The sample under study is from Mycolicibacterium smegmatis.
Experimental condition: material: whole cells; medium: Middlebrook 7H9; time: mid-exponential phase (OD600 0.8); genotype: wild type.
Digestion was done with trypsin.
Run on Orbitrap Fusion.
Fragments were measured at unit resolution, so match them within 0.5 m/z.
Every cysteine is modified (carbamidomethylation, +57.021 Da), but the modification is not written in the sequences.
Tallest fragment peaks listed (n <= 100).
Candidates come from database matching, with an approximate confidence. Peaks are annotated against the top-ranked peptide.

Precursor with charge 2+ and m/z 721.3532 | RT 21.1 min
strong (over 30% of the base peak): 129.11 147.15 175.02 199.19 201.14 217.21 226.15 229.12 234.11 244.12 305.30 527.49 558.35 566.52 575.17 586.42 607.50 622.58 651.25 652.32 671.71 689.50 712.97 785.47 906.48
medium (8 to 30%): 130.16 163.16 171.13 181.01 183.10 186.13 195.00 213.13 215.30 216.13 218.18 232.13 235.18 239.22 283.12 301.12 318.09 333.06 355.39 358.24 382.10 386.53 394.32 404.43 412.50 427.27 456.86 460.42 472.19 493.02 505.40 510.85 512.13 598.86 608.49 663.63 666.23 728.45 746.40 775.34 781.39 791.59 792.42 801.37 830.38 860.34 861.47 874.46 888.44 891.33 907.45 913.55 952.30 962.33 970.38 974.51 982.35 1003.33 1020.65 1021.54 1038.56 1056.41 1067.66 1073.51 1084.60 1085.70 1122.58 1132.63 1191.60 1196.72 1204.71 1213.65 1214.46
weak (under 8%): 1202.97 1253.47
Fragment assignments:
m/z 201.14: a2
m/z 229.12: b2
m/z 785.47: y7
m/z 129.11: y1-H2O
m/z 234.11: y2
m/z 147.15: y1
m/z 607.50: y11++
m/z 305.30: y3
m/z 622.58: y6
m/z 913.55: y8
m/z 404.43: y4
m/z 970.38: y9
m/z 358.24: b3
m/z 891.33: b8
m/z 472.19: b4
m/z 512.13: b5-NH3
m/z 1213.65: y11
m/z 1214.46: y11 isotope
m/z 1038.56: b9
m/z 1084.60: y10
m/z 874.46: b8-NH3
m/z 1191.60: b11-NH3
Potential peptides:
  VEENGKYAM[Oxidation]VASK | secure
Theoretical neutral mass: 1440.6919 Da
Cleavages seen: 11 of 12
Source protein: Nitroreductase (MSMEG_2027, A0QU01)
Species: Mycolicibacterium smegmatis
Neutral mass: 1440.692 Da